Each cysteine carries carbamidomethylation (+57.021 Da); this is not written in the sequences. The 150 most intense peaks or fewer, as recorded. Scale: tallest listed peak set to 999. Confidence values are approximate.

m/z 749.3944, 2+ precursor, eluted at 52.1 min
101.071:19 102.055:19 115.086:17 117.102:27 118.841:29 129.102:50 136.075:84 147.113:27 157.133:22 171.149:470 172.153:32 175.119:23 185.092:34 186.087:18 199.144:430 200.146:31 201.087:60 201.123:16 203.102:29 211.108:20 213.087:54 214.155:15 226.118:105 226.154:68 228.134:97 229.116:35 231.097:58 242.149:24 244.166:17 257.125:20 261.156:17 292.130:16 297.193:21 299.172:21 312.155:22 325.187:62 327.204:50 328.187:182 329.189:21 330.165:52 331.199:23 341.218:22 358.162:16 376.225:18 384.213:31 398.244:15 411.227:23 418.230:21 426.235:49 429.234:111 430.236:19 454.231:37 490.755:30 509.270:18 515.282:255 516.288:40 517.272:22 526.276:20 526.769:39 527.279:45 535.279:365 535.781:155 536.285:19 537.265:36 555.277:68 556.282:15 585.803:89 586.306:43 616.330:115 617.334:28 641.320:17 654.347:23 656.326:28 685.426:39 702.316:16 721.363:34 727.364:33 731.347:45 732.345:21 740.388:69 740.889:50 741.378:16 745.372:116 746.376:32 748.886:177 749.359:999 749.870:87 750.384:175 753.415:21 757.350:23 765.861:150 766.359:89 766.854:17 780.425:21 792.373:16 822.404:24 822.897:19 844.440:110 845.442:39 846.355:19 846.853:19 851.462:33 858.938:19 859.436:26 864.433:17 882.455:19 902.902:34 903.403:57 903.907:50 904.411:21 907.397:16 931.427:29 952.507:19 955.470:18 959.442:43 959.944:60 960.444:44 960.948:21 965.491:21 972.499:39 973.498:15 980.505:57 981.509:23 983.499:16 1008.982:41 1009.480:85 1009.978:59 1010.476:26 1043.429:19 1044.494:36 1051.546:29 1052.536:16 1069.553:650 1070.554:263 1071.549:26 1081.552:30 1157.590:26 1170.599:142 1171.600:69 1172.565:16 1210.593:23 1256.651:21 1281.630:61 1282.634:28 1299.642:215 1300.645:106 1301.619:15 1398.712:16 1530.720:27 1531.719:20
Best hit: VVETPQVETPKAEA
Certainty: 99%
Also possible: none found
Formula: C65H108N16O24; Theoretical neutral mass: 1496.7722 Da; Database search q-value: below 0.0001; Taxon: Bacteroides intestinalis
Marked peaks: [(101.07, "immonium Q"), (102.06, "immonium E"), (171.15, "a2"), (172.15, "a2 isotope"), (199.14, "b2"), (200.15, "b2 isotope"), (201.09, "y2-H2O"), (203.10, "ET-CO internal"), (213.09, "ET-H2O internal"), (226.12, "PQ internal"), (226.15, "PK internal"), (228.13, "QV internal"), (231.10, "ET internal"), (297.19, "PKA internal"), (312.16, "VET-H2O internal"), (325.19, "PQV internal"), (327.20, "TPK internal"), (328.19, "b3"), (329.19, "b3 isotope"), (330.17, "VET internal"), (411.23, "b4-H2O"), (418.23, "y4"), (426.24, "TPQV internal"), (429.23, "b4"), (430.24, "b4 isotope"), (454.23, "PQVE internal"), (515.28, "y5"), (516.29, "y5 isotope"), (526.28, "y10-H2O++"), (526.77, "y10-NH3++"), (535.28, "y10++"), (535.78, "y10++ isotope"), (536.29, "y10++ 2nd isotope"), (555.28, "PQVET internal"), (556.28, "PQVET internal isotope"), (585.80, "y11++"), (586.31, "y11++ isotope"), (616.33, "y6"), (617.33, "y6 isotope"), (641.32, "y12-H2O++"), (654.35, "b6"), (727.36, "y7-H2O"), (740.39, "precursor-H2O++"), (740.89, "precursor-H2O++ isotope"), (745.37, "y7"), (746.38, "y7 isotope"), (753.42, "b7"), (844.44, "y8"), (845.44, "y8 isotope"), (882.46, "b8"), (955.47, "y9-NH3"), (965.49, "b9-H2O"), (972.50, "y9"), (973.50, "y9 isotope"), (983.50, "b9"), (1051.55, "y10-H2O"), (1069.55, "y10"), (1070.55, "y10 isotope"), (1071.55, "y10 2nd isotope"), (1170.60, "y11"), (1171.60, "y11 isotope"), (1281.63, "y12-H2O"), (1282.63, "y12-H2O isotope"), (1299.64, "y12"), (1300.65, "y12 isotope"), (1398.71, "y13")]

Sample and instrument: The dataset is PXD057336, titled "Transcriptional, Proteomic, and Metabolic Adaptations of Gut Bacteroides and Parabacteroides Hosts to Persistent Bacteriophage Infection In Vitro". enzyme=trypsin. Fragment spectra were generated by HCD and measured on Orbitrap Exploris 480.